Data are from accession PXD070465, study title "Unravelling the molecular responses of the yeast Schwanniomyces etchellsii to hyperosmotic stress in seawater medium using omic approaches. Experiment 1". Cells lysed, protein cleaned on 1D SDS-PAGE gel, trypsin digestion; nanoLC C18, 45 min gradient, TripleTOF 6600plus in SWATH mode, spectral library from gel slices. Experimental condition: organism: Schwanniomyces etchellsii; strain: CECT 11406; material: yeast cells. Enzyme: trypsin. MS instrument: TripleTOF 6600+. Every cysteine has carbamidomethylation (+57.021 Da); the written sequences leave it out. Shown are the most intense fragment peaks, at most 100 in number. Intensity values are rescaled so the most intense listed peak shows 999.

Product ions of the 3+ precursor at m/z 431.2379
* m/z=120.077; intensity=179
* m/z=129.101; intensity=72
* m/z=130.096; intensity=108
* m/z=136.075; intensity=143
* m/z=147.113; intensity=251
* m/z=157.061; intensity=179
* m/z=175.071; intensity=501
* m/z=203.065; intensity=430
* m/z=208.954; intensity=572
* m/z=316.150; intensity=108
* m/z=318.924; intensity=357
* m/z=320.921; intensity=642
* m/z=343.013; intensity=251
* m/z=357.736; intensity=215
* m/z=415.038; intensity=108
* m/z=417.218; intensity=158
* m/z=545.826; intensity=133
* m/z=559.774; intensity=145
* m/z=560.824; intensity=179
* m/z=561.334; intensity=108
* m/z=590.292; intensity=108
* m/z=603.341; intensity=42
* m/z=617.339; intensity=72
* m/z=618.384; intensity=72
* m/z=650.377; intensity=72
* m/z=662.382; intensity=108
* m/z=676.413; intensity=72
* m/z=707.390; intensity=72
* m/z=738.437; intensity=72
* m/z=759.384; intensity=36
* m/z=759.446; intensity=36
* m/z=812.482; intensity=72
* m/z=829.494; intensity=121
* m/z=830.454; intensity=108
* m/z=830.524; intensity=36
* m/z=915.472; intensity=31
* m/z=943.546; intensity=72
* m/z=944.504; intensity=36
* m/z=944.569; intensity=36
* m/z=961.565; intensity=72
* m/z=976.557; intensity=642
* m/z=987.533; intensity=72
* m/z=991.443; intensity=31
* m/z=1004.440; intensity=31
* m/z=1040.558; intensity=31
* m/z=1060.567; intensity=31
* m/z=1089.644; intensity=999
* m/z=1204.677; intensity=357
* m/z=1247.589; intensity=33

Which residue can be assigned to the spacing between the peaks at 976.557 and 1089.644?
The spacing comes out at 113.087. That corresponds to leucine or isoleucine (L/I), residue mass 113.084.

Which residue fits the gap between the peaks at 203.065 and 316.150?
A residue mass of 113.084, that of leucine or isoleucine (L/I), matches the observed gap of 113.085.

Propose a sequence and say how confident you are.
  SDLFDNRLLAK (0.99)

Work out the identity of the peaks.
m/z 129.101: y1-H2O
m/z 147.113: y1
m/z 175.071: a2
m/z 203.065: b2
m/z 316.150: b3
m/z 357.736: y6^2+
m/z 829.494: y7
m/z 976.557: y8
m/z 1089.644: y9
m/z 1204.677: y10

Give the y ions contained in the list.
y1, y6, y7, y8, y9 and y10.

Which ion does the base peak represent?
Peak m/z 1089.644 -> y9: the last 9 residues (LFDNRLLAK), charge 1+.

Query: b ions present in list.
b2 and b3.

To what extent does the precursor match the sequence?
m/z calculated: 431.2383. Resulting error: -1.0 ppm.